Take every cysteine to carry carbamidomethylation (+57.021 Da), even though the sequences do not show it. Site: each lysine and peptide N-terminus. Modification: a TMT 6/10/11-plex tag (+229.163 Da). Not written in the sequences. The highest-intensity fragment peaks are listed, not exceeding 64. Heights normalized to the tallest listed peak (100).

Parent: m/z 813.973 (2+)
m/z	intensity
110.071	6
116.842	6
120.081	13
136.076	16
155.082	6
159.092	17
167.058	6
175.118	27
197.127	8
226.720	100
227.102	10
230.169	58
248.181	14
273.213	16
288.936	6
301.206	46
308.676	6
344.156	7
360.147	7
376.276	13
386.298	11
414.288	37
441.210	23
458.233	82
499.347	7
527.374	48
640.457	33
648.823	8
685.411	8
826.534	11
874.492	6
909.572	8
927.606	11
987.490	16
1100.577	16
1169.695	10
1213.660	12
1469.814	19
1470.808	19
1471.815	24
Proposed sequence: AILLWTLEPGER, high
Modifications: only the fixed ones; Molecular formula: C73[13C]4H124N17[15N]O20; Monoisotopic mass: 1625.9344 Da; Cleavages seen: 7 of 11; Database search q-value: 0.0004; Organism: Arabidopsis thaliana; Residues whose order the peaks leave open: T6-E8, P9-E11
Peak labels: y4 at 458.233 | whole tag at 230.169 | b3 at 527.374 | b1 at 301.206 | b2 at 414.288 | b4 at 640.457 | y1 at 175.118 | y4-NH3 at 441.210 | imm W at 159.092 | y9 at 1100.577 | y8 at 987.490 | a1 at 273.213 | y10 at 1213.660 | a2 at 386.298 | b5 at 826.534 | int EP at 227.102 | b8 at 1169.695 | b6-H2O at 909.572 | y3-NH3 at 344.156 | int PG at 155.082

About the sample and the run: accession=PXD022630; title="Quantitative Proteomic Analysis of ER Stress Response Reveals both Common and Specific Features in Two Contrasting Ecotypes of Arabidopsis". The sample material stems from Arabidopsis thaliana. Sample details: material: whole seedlings. Digestion enzyme: trypsin. Which instrument and fragmentation? Q Exactive and HCD.